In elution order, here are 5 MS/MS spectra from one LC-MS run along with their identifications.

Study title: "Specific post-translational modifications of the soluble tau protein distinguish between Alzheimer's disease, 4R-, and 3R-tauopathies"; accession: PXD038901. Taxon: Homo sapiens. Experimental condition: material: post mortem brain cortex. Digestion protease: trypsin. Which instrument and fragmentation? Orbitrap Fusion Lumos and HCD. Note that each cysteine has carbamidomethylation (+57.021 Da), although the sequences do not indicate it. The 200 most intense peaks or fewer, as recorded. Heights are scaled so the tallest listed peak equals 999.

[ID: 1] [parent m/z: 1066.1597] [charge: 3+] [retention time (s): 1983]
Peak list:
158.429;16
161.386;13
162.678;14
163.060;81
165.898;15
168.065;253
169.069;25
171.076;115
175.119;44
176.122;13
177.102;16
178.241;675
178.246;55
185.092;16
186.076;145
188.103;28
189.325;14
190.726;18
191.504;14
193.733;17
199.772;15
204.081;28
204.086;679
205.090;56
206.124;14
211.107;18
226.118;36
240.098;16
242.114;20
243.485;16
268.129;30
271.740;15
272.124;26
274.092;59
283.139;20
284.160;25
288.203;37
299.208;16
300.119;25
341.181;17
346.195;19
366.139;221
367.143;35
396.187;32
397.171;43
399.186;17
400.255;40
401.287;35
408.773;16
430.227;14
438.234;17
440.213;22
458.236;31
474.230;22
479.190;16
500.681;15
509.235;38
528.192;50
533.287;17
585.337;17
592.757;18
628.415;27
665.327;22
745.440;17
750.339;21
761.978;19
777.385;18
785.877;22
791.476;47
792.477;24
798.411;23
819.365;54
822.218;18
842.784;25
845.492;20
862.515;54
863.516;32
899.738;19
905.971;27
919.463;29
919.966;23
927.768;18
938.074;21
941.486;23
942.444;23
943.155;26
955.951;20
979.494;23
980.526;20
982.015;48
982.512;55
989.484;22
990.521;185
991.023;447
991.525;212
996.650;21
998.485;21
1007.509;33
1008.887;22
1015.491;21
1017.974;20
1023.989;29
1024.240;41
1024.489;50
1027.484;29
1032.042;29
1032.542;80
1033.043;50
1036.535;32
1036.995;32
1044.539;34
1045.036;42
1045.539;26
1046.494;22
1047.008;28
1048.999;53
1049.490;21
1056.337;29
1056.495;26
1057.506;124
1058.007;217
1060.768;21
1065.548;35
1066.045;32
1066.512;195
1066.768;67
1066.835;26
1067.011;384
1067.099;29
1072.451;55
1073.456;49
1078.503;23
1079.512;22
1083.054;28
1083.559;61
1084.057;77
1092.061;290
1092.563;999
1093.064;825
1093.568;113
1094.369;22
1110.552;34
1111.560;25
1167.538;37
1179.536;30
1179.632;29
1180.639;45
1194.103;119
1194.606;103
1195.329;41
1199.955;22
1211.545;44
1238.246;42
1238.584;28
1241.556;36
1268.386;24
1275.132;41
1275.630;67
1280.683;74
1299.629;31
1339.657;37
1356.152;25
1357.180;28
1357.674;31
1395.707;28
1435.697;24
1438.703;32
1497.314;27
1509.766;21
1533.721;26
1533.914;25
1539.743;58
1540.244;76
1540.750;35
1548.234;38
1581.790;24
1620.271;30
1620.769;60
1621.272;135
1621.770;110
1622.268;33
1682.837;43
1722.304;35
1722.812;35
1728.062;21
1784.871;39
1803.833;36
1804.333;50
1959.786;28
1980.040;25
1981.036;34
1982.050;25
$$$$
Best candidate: VAKTAN[Glycan:HexNAc2Hex5]DTSTEAYNLLLR (confidence 90%)
Marked peaks:
* 175.119 = y1
* 288.203 = y2
* 401.287 = y3
* 628.415 = y5
* 791.476 = y6
* 862.515 = y7
* 1179.632 = y10
* 1280.683 = y11
* 1395.707 = y12
* 400.255 = b4
* 168.065 = ox HexNAc-2H2O
* 186.076 = ox HexNAc-H2O
* 204.086 = ox HexNAc
* 366.139 = ox HexHexNAc
* 528.192 = ox Hex2HexNAc
* 990.521 = Y0++
* 1092.061 = Y1++
* 1980.040 = Y0
* 169.069 = ox HexNAc-2H2O isotope
* 176.122 = y1 isotope
* 205.090 = ox HexNAc isotope
* 367.143 = ox HexHexNAc isotope
* 792.477 = y6 isotope
* 863.516 = y7 isotope
* 1981.036 = Y0 isotope
* 1982.050 = Y0 2nd isotope

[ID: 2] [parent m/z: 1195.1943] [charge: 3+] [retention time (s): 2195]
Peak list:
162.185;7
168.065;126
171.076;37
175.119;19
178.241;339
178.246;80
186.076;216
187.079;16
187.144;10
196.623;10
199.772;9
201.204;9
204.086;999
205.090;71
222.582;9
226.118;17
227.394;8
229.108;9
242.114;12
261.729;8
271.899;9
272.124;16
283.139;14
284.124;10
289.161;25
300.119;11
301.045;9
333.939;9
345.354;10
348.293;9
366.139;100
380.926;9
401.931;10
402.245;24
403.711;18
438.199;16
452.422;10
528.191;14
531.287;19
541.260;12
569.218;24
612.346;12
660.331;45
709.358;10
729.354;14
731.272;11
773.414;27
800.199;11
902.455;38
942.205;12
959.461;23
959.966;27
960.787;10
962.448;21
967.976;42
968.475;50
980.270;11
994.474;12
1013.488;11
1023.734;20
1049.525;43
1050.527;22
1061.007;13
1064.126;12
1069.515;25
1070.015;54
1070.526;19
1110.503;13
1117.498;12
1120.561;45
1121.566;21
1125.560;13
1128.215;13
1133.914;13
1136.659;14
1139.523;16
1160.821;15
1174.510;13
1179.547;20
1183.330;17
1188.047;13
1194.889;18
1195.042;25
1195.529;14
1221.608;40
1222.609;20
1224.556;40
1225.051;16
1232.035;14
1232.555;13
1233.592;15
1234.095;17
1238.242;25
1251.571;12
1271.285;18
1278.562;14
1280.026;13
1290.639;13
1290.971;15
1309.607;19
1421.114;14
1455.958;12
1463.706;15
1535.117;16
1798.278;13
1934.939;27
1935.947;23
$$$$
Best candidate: TLAGENQTAFEIEELNR with an N-glycan of about 1648 Da, composition not settled, taking the precursor as the M+1 isotope peak (confidence 90%)
Marked peaks:
* 175.119 = y1
* 289.161 = y2
* 402.245 = y3
* 531.287 = y4
* 660.331 = y5
* 773.414 = y6
* 902.455 = y7
* 1049.525 = y8
* 1120.561 = y9
* 1221.608 = y10
* 1463.706 = y12
* 187.144 = a2
* 168.065 = ox HexNAc-2H2O
* 186.076 = ox HexNAc-H2O
* 204.086 = ox HexNAc
* 366.139 = ox HexHexNAc
* 528.191 = ox Hex2HexNAc
* 967.976 = Y0++
* 1069.515 = Y1++
* 1934.939 = Y0
* 187.079 = ox HexNAc-H2O isotope
* 205.090 = ox HexNAc isotope
* 968.475 = Y0++ isotope
* 1050.527 = y8 isotope
* 1070.015 = Y1++ isotope
* 1070.526 = Y1++ 2nd isotope
* 1121.566 = y9 isotope
* 1222.609 = y10 isotope
* 1935.947 = Y0 isotope

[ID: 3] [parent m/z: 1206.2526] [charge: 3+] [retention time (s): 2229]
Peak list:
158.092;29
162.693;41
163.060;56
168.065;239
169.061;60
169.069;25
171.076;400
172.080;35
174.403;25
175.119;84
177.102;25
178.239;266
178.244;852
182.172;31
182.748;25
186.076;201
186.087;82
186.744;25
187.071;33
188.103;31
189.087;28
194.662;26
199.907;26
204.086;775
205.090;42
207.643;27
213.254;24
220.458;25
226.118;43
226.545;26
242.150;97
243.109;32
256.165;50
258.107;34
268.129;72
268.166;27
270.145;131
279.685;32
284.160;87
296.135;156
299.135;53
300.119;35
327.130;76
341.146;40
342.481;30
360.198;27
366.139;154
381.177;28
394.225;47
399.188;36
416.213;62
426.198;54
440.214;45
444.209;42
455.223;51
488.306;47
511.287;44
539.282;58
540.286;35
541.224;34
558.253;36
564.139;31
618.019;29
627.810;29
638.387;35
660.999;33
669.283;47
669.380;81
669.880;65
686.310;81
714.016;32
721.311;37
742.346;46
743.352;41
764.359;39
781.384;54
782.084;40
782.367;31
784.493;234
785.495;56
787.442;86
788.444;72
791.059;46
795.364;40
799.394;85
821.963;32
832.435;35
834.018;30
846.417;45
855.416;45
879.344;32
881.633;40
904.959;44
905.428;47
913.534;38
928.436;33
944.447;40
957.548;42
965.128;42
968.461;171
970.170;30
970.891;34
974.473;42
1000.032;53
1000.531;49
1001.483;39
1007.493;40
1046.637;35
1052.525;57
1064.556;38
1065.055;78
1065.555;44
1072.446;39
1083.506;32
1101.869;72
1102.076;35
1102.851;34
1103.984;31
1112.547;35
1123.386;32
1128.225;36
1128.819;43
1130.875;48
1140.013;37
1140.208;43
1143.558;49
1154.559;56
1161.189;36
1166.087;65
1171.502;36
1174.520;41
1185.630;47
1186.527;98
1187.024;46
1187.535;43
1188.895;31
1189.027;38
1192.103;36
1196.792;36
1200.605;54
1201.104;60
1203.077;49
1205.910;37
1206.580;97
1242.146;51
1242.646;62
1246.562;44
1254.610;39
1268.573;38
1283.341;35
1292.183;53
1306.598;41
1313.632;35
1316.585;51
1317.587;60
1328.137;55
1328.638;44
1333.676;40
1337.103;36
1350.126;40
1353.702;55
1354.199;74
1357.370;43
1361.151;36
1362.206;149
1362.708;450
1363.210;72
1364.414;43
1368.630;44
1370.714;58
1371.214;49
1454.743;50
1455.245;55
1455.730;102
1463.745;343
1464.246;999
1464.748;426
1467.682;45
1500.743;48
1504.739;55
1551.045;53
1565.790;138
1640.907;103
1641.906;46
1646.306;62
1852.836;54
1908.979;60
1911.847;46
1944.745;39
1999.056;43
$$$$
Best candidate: ADGTVNQIEGEATPVN[Glycan:HexNAc2Hex3]LTEPAKLEVK at M+1 (confidence 90%)
Marked peaks:
* 488.306 = y4
* 784.493 = y7
* 444.209 = b5
* 686.310 = b7
* 799.394 = b8
* 169.061 = b2-H2O
* 327.130 = b4-H2O
* 426.198 = b5-H2O
* 669.283 = b7-NH3
* 781.384 = b8-H2O
* 1166.087 = b23-H2O++
* 416.213 = a5
* 168.065 = ox HexNAc-2H2O
* 186.076 = ox HexNAc-H2O
* 204.086 = ox HexNAc
* 366.139 = ox HexHexNAc
* 1362.206 = Y0++
* 1463.745 = Y1++
* 1646.306 = Y3++
* 1205.910 = parent+++
* 258.107 = internal GEA
* 270.145 = internal ATP
* 399.188 = internal EATP
* 638.387 = internal PAKLEV
* 169.069 = ox HexNAc-2H2O isotope
* 205.090 = ox HexNAc isotope
* 785.495 = y7 isotope
* 1362.708 = Y0++ isotope
* 1363.210 = Y0++ 2nd isotope
* 1464.246 = Y1++ isotope
* 1464.748 = Y1++ 2nd isotope

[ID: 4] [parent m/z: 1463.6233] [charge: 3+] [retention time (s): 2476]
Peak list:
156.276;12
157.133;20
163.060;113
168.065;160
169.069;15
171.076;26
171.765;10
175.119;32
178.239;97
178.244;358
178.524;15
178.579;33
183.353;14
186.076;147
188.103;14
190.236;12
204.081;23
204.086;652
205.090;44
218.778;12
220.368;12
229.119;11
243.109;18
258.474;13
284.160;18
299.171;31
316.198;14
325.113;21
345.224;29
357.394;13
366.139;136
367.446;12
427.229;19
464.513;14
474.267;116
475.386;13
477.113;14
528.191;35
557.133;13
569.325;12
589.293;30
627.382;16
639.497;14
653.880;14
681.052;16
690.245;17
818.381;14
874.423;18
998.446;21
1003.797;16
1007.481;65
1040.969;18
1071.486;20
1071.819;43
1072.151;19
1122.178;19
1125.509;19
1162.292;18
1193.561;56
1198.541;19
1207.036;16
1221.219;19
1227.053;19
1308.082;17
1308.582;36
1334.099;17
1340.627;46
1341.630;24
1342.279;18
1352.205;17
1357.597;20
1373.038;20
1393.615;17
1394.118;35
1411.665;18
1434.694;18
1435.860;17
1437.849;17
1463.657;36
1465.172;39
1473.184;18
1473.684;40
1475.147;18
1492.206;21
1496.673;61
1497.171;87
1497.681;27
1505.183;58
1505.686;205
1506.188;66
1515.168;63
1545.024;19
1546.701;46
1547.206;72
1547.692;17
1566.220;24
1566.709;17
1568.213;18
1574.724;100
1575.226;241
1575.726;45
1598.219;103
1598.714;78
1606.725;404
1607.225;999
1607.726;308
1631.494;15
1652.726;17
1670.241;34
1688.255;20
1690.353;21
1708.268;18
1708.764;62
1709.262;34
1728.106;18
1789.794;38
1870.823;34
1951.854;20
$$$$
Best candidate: AINQGNYGWQAGN[Glycan:HexNAc2Hex6]HSAFWGM[Oxidation]TLDEGIR at M+1 (confidence 90%)
Marked peaks:
* 175.119 = y1
* 345.224 = y3
* 474.267 = y4
* 589.293 = y5
* 1007.481 = y9
* 1193.561 = y10
* 1340.627 = y11
* 1411.665 = y12
* 299.171 = b3
* 427.229 = b4
* 818.381 = b8
* 1434.694 = y13-CH4SO
* 1789.794 = y16-NH3
* 1357.597 = b13-NH3
* 1652.726 = b16-NH3
* 157.133 = a2
* 168.065 = ox HexNAc-2H2O
* 186.076 = ox HexNAc-H2O
* 204.086 = ox HexNAc
* 366.139 = ox HexHexNAc
* 528.191 = ox Hex2HexNAc
* 1003.797 = Y0+++
* 1071.486 = Y1+++
* 1505.183 = Y0++
* 1606.725 = Y1++
* 1708.268 = Y2++
* 243.109 = internal AGN
* 169.069 = ox HexNAc-2H2O isotope
* 205.090 = ox HexNAc isotope
* 1071.819 = Y1+++ isotope
* 1072.151 = Y1+++ 2nd isotope
* 1341.630 = y11 isotope
* 1505.686 = Y0++ isotope
* 1506.188 = Y0++ 2nd isotope
* 1607.225 = Y1++ isotope
* 1607.726 = Y1++ 2nd isotope
* 1708.764 = Y2++ isotope
* 1709.262 = Y2++ 2nd isotope

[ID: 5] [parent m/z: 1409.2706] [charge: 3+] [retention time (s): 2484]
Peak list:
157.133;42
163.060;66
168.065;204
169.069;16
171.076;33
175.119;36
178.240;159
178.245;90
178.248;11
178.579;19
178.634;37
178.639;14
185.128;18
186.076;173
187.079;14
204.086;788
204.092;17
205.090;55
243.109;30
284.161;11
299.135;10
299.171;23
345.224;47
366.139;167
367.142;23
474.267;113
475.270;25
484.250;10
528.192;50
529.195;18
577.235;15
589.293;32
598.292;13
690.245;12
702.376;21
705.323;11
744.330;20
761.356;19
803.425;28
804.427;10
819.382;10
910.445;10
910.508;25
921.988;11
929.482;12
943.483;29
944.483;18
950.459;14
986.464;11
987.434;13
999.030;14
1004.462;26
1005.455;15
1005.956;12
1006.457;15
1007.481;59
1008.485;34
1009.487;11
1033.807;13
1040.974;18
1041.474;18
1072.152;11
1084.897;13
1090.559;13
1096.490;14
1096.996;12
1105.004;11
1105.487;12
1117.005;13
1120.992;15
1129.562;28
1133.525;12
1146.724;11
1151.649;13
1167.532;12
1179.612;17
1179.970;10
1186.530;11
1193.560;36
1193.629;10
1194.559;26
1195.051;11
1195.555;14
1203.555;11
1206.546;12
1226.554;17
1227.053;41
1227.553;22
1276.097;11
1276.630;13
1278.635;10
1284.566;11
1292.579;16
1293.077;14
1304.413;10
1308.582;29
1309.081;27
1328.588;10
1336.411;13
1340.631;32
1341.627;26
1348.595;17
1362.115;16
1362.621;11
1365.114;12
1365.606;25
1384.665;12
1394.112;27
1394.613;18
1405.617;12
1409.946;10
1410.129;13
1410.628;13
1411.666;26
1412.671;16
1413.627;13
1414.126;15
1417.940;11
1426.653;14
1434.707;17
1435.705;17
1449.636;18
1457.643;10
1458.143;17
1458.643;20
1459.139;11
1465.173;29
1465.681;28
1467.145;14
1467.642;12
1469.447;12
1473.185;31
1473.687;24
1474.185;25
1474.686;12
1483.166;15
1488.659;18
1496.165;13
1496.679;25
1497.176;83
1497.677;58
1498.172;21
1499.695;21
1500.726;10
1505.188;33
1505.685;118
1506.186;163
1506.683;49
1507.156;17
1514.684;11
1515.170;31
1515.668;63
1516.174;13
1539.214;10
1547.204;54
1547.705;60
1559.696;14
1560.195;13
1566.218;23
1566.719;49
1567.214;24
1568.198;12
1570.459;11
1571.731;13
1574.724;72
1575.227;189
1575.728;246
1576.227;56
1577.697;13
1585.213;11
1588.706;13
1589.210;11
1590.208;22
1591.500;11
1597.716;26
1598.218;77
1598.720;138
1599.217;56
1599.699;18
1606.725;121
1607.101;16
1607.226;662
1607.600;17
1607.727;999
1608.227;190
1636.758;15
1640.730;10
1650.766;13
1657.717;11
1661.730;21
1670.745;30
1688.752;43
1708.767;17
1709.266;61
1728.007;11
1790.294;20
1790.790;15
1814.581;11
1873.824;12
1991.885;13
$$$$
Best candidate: AINQGNYGWQAGN[Glycan:HexNAc2Hex5]HSAFWGM[Oxidation]TLDEGIR (confidence 90%)
Marked peaks:
* 175.119 = y1
* 345.224 = y3
* 474.267 = y4
* 589.293 = y5
* 702.376 = y6
* 803.425 = y7
* 950.459 = y8
* 1007.481 = y9
* 1193.560 = y10
* 1340.631 = y11
* 1411.666 = y12
* 185.128 = b2
* 299.171 = b3
* 598.292 = b6
* 761.356 = b7
* 1004.462 = b9
* 943.483 = y9-CH4SO
* 1129.562 = y10-CH4SO
* 1276.630 = y11-CH4SO
* 1434.707 = y13-CH4SO
* 744.330 = b7-NH3
* 987.434 = b9-NH3
* 157.133 = a2
* 168.065 = ox HexNAc-2H2O
* 186.076 = ox HexNAc-H2O
* 204.086 = ox HexNAc
* 366.139 = ox HexHexNAc
* 528.192 = ox Hex2HexNAc
* 1505.188 = Y0++
* 1606.725 = Y1++
* 243.109 = internal NQ
* 169.069 = ox HexNAc-2H2O isotope
* 187.079 = ox HexNAc-H2O isotope
* 205.090 = ox HexNAc isotope
* 367.142 = ox HexHexNAc isotope
* 475.270 = y4 isotope
* 529.195 = ox Hex2HexNAc isotope
* 804.427 = y7 isotope
* 944.483 = y9-CH4SO isotope
* 1008.485 = y9 isotope
* 1009.487 = y9 2nd isotope
* 1194.559 = y10 isotope
* 1195.555 = y10 2nd isotope
* 1341.627 = y11 isotope
* 1412.671 = y12 isotope
* 1435.705 = y13-CH4SO isotope